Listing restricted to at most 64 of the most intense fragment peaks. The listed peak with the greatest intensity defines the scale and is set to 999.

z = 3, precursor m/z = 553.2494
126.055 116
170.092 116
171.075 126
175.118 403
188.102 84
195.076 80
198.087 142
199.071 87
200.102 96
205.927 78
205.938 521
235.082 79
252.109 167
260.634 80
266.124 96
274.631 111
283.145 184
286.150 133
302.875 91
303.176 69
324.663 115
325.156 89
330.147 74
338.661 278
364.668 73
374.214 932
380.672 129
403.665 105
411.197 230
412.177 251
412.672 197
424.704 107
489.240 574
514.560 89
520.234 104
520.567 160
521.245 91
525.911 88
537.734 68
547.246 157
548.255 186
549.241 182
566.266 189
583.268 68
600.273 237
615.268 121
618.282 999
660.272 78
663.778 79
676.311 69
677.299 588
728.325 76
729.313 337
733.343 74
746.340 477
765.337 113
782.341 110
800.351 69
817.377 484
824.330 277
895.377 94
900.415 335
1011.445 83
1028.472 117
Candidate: QSVNHQM[+15.9949]AQEDAQR [high]
Mods: oxidation on M7 | Monoisotopic mass: 1656.7274 Da | Error: -0.6 ppm | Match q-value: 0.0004 | Residues the ladder does not order: S2-N4, Q6-M7
Peaks accounted for: [(175.118, "y1+"), (303.176, "y2+"), (374.214, "y3+"), (489.240, "y4+"), (618.282, "y5+"), (746.340, "y6+"), (817.377, "y7+"), (615.268, "y10++"), (765.337, "y13++"), (566.266, "b5+"), (286.150, "y2-NH3+"), (600.273, "y5-H2O+"), (728.325, "y6-H2O+"), (729.313, "y6-NH3+"), (364.668, "y6-H2O++"), (800.351, "y7-NH3+"), (900.415, "y8-CH4SO+"), (1028.472, "y9-CH4SO+"), (537.734, "y9-H2O++"), (583.268, "y10-CH4SO++"), (663.778, "y11-NH3++"), (733.343, "y13-CH4SO++"), (198.087, "b2-H2O+"), (199.071, "b2-NH3+"), (411.197, "b4-H2O+"), (412.177, "b4-NH3+"), (548.255, "b5-H2O+"), (549.241, "b5-NH3+"), (274.631, "b5-H2O++"), (676.311, "b6-H2O+"), (677.299, "b6-NH3+"), (338.661, "b6-H2O++"), (824.330, "b7-NH3+"), (412.672, "b7-NH3++"), (895.377, "b8-NH3+"), (188.102, "a2+"), (547.246, "p-H2O+++"), (200.102, "int AQ"), (252.109, "int NH"), (266.124, "int HQ")]

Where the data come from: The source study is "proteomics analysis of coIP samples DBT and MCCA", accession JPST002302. In terms of species, the sample is from Mus musculus. Sample conditions: genotype: wild type; treatment: IgG control pull-down. Proteolytic enzyme: trypsin. The spectra come from Q Exactive, and fragmentation was by HCD.